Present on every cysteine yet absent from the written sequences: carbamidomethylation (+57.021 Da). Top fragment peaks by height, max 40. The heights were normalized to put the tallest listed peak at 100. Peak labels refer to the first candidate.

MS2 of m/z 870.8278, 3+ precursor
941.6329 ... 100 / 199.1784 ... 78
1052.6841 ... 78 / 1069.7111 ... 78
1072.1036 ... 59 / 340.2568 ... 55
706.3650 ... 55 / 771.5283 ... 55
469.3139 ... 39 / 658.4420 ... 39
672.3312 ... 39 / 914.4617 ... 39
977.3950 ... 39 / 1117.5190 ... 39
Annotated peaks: 199.1784 (a2); 340.2568 (b3); 658.4420 (y6); 771.5283 (y7); 941.6329 (y9)
Interpretation: IILEPSPFNDNTSLQGLLILTAIK (tentative)

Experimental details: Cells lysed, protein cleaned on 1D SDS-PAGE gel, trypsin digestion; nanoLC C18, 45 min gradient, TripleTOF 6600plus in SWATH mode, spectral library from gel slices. For digestion, trypsin was used. Spectra from TripleTOF 6600+.